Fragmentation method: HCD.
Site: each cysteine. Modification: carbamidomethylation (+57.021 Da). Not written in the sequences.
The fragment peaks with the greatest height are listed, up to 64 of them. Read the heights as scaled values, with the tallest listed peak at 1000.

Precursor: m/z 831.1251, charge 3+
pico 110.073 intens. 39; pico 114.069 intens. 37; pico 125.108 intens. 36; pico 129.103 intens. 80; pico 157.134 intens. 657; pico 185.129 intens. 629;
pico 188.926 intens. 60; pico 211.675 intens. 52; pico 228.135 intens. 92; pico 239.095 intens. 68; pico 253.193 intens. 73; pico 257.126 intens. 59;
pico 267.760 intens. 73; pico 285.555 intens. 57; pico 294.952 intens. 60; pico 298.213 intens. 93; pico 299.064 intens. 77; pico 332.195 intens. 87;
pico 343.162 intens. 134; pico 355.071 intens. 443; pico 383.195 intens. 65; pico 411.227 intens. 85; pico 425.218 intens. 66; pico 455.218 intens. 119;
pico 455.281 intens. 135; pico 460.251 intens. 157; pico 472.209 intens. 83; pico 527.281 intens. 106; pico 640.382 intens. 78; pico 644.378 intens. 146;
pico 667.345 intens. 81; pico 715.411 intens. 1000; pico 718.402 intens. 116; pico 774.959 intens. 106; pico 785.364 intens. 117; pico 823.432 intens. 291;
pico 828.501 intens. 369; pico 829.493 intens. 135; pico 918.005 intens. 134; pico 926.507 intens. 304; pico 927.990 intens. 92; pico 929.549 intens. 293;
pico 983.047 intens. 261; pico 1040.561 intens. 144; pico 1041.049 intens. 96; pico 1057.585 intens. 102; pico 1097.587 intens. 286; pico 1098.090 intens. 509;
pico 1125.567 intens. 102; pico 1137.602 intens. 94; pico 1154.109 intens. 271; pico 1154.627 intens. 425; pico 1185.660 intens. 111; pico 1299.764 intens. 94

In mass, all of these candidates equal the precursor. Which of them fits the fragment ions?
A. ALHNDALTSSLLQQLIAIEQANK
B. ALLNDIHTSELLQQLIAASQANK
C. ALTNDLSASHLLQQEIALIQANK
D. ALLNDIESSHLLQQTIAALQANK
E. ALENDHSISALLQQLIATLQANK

Selected: D, ALLNDIESSHLLQQTIAALQANK. How many b and y ions does each candidate match? 4 for A, 10 for B, 4 for C, 17 for D and 4 for E.

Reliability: 99%
Peak labels: 715.411 y7+, 157.134 a2+, 185.129 b2+, 1098.090 y20++ 13C, 828.501 y8+, 926.507 y17++, 929.549 y9+, 823.432 b15-H2O++, 1097.587 y20++, 1154.109 y21++, 983.047 y18++, 460.251 y4+, 644.378 y6+, 1040.561 y19++, 343.162 int LND, 918.005 y17-NH3++, 1185.660 y11+, 774.959 y14++, 527.281 b5+, 1057.585 y10+, 298.213 b3+, 228.135 int LN, 332.195 y3+, 472.209 int NDIE, 129.103 y1-H2O+, 640.382 b6+, 425.218 int SSHL, 257.126 int QQ, 110.073 imm. H